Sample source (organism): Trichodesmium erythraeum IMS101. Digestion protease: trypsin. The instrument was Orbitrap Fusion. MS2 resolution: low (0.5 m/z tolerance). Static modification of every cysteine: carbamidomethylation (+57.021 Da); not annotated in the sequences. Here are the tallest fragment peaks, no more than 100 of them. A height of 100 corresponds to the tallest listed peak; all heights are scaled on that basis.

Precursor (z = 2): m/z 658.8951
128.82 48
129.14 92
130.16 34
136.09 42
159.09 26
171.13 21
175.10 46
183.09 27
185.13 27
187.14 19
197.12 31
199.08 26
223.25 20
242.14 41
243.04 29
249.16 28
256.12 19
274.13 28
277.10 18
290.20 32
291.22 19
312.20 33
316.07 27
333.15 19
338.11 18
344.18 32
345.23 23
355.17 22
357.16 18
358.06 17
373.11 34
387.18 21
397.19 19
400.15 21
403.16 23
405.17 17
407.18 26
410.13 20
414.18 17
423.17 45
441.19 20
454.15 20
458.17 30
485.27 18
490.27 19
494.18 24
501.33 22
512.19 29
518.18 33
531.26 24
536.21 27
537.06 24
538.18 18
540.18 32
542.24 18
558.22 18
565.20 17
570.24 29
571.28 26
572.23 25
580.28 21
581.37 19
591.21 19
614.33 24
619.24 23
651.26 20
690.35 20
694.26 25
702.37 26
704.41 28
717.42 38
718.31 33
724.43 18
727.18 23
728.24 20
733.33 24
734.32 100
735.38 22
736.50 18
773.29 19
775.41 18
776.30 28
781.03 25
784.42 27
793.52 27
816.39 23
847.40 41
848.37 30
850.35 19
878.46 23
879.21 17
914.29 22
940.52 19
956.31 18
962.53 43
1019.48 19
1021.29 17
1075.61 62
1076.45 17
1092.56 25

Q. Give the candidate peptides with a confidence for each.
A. LKLDLPTLFEK (99%)

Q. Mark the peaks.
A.
734.32 → y6
129.14 → y1-18
1075.61 → y9
423.17 → y3
962.53 → y8
242.14 → b2
847.40 → y7
536.21 → y4
735.38 → y6+i
355.17 → b3
338.11 → b3-17
1076.45 → y9+i
405.17 → y3-18

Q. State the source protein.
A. DUF2358 domain-containing protein (Tery_4691, Q10VR9), residues 10 to 20.

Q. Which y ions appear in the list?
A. y3, y4, y6, y7, y8 and y9.